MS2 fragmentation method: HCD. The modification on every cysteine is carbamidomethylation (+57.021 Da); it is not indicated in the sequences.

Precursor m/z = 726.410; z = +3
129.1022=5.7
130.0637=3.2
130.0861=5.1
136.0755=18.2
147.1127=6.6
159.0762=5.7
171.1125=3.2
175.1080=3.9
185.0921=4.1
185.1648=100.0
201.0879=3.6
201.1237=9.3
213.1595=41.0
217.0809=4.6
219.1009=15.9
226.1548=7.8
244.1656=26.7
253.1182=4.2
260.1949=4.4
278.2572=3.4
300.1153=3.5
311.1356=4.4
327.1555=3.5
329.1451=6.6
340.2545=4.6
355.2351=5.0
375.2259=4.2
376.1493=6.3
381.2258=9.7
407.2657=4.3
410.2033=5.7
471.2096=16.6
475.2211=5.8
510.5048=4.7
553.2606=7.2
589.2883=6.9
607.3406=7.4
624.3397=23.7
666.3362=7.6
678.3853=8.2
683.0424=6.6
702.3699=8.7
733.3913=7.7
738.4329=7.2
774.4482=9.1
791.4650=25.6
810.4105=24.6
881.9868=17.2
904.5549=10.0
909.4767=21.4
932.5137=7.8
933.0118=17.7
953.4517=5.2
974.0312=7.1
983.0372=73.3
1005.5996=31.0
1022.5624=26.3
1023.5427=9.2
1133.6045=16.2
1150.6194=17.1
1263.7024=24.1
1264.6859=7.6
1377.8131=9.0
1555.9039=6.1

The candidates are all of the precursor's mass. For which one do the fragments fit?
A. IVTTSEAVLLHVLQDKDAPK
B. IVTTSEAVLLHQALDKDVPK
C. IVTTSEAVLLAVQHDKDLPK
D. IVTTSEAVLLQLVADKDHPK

D (IVTTSEAVLLQLVADKDHPK).

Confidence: 99%
Fragment assignments: 129.1022 y1-H2O, 130.0861 y1-NH3, 147.1127 y1, 171.1125 internal AV, 185.1648 a2, 201.0879 internal EA, 201.1237 internal VT, 213.1595 b2, 217.0809 internal SE, 226.1548 y2-H2O, 244.1656 y2, 355.2351 internal LLQ, 381.2258 y3, 624.3397 y5, 702.3699 b7, 738.4329 y13^2, 810.4105 y7, 881.9868 y16^2, 909.4767 y8, 932.5137 y17^2, 974.0312 y18-H2O^2, 983.0372 y18^2, 1022.5624 y9, 1133.6045 y10-NH3, 1150.6194 y10, 1263.7024 y11